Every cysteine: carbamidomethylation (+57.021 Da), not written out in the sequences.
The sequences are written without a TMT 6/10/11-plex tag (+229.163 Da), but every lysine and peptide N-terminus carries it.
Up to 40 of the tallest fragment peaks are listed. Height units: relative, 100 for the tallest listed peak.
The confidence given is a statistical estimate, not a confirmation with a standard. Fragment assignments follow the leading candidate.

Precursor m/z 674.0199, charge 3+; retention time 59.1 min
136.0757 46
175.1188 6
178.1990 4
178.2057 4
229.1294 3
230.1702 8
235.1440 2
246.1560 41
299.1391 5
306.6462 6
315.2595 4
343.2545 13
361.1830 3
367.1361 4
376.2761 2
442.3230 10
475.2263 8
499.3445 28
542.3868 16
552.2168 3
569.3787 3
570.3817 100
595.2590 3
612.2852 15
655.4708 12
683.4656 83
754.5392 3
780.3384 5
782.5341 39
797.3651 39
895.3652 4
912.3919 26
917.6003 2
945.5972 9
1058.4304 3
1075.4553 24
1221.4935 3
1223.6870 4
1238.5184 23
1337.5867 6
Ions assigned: b4+ = 570.3817, b5+ = 683.4656, imm. Y = 136.0757, y2+ = 246.1560, b6+ = 782.5341, y7+ = 797.3651, b3+ = 499.3445, y8+ = 912.3919, y9+ = 1075.4553, y10+ = 1238.5184, a4+ = 542.3868, y5+ = 612.2852, b1+ = 343.2545, a5+ = 655.4708, b2+ = 442.3230, b7+ = 945.5972, whole tag = 230.1702, y4+ = 475.2263, y1+ = 175.1188, y11+ = 1337.5867, y5++ = 306.6462, y7-NH3+ = 780.3384, a1+ = 315.2595, internal HND = 367.1361, y8-NH3+ = 895.3652, b9+ = 1223.6870, y10-NH3+ = 1221.4935, a6+ = 754.5392, y3+ = 361.1830, y5-NH3+ = 595.2590, y9-NH3+ = 1058.4304, y2-NH3+ = 229.1294, a7+ = 917.6003
Peptide matches: {"LVGAIVYYDGQHNDAR": "confident, 99%"}
Modifications: only the fixed ones
Chemical formula: C87[13C]4H139N24[15N]O27
Backbone bonds with an ion: 14 of 15
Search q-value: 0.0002
Protein: Glycerol-3-phosphate dehydrogenase, mitochondrial (Gpd2, Q64521)
Species: Mus musculus
Observed mass: 2019.038 Da
Residues whose order the peaks leave open: G10-Q11

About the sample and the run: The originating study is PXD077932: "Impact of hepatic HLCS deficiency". Sample organism: Mus musculus. The sample: run type: fraction series; material: liver; genotype: Hlcs floxed; time: 24 h fasted; tmt mix: eGFP-injected control and iCre-injected Hlcs liver knockout; fraction: 7. Enzyme: trypsin. These are HCD spectra acquired on Orbitrap Fusion Lumos.